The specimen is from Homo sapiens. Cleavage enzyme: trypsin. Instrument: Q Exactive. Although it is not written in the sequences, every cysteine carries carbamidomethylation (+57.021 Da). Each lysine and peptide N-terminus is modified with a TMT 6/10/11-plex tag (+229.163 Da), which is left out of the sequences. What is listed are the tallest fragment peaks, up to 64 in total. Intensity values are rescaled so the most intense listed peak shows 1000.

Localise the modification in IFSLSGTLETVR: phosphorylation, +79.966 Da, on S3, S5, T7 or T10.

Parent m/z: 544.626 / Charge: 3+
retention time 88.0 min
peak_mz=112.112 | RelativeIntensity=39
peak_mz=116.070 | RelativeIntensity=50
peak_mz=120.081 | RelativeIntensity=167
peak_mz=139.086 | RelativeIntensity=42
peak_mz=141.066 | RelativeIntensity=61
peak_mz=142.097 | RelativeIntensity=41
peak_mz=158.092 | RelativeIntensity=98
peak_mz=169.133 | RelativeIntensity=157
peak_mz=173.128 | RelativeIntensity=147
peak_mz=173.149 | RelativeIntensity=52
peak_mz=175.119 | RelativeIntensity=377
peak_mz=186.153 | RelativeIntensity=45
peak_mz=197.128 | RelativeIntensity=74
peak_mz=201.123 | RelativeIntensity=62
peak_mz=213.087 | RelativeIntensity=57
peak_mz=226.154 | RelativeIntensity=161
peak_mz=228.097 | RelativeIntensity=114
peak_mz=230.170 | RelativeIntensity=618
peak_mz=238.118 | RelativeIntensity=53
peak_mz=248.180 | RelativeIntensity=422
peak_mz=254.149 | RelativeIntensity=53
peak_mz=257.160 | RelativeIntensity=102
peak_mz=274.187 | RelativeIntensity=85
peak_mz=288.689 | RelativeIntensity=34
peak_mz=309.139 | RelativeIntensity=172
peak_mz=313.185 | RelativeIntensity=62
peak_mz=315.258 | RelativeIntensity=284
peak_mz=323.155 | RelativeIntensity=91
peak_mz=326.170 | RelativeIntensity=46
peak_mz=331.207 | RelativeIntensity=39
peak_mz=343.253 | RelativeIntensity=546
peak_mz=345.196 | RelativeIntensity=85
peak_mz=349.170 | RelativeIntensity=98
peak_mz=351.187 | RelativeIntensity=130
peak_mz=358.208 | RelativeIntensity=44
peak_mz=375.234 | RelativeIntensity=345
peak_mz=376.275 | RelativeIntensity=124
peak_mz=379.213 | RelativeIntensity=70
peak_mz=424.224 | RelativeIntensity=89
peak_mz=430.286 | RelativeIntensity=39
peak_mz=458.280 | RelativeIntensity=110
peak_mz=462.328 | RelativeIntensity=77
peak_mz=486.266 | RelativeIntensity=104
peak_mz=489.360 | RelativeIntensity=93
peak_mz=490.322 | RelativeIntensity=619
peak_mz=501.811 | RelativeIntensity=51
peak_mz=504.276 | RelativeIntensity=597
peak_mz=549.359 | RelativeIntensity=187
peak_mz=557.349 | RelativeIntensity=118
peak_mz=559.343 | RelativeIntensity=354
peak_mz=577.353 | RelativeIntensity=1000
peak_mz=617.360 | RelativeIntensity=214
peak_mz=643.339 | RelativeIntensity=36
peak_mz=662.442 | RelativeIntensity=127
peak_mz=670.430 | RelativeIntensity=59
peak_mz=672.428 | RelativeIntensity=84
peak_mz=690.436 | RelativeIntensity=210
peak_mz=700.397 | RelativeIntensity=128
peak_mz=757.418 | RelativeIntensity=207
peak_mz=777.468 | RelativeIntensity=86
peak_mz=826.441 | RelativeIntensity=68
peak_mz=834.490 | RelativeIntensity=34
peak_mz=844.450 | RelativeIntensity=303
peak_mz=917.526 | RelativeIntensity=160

It is on T7, making the peptide IFSLSGT(ph)LETVR. For b(5) at 777.468 and b(6) at 834.490, T7 gives a match and placement on S5 gives none. Fits T7, not T10: y(3) at 375.234, y(4) at 504.276 and y(5) at 617.360. With the modification on T7 there is a fit to b(3) at 577.353, b(4) at 690.436 and b(5) at 777.468; with it on S3 there is not.

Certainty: 99%
Explained peaks: 120.08: Imm-F | 158.09: y(1)-NH3 | 173.13: int. SL-CO | 175.12: y(1) | 201.12: int. SL | 230.17: tag ion | 257.16: y(2)-NH3 | 274.19: y(2) | 315.26: a(1) | 343.25: b(1) | 358.21: y(3)-NH3 | 375.23: y(3) | 379.21: y(7)-H3PO4²⁺ | 462.33: a(2) | 486.27: y(4)-H2O | 490.32: b(2) | 504.28: y(4) | 549.36: a(3) | 559.34: b(3)-H2O | 577.35: b(3) | 617.36: y(5) | 662.44: a(4) | 672.43: b(4)-H2O | 690.44: b(4) | 700.40: y(6)-H3PO4 | 757.42: y(7)-H3PO4 | 777.47: b(5) | 834.49: b(6) | 844.45: y(8)-H3PO4 | 917.53: b(7)-H3PO4